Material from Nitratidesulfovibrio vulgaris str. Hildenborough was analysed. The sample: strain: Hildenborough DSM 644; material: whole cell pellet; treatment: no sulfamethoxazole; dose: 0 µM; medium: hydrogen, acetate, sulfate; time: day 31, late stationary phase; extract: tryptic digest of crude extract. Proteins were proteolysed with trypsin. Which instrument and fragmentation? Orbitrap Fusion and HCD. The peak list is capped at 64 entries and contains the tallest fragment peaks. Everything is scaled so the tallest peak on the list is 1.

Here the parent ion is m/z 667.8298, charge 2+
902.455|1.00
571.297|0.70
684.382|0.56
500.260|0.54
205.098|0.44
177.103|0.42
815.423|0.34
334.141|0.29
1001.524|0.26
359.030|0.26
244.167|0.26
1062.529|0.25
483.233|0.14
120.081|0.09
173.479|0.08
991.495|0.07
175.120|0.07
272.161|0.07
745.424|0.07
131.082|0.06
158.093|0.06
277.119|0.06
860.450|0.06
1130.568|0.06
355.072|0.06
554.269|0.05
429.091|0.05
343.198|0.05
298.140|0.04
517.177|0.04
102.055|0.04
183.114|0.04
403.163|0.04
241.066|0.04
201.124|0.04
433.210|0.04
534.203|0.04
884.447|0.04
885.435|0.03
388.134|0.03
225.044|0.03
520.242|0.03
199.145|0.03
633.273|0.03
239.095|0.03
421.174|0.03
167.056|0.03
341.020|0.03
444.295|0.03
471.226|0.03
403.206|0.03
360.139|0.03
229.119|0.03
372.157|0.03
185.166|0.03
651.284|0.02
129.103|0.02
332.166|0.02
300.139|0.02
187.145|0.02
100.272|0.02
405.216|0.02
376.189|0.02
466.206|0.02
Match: GFEVSMIAPNNR
P(correct): 0.99
Elemental formula: C57H91N17O18S; Calculated mass: 1333.6449 Da; Mass error: +0.1 ppm; Matched intensity: 73%; Protein match: Oligopeptide/dipeptide ABC transporter, periplasmic oligopeptide/dipeptide-binding protein (DVU_0169, Q72FP4); Organism: Nitratidesulfovibrio vulgaris
Marked peaks:
mz,ion
902.455,y8
571.297,y5
684.382,y6
500.260,y4
205.098,b2
177.103,a2
815.423,y7
334.141,b3
1001.524,y9
483.233,y4-NH3
120.081,imm(F)
175.120,y1
158.093,y1-NH3
277.119,internal FE
1130.568,y10
554.269,y5-NH3
102.055,imm(E)
201.124,internal EV-CO
433.210,b4
884.447,y8-H2O
885.435,y8-NH3
520.242,b5
633.273,b6-H2O
403.206,y3
229.119,internal EV
651.284,b6
332.166,internal SMI
405.216,a4
376.189,internal FEV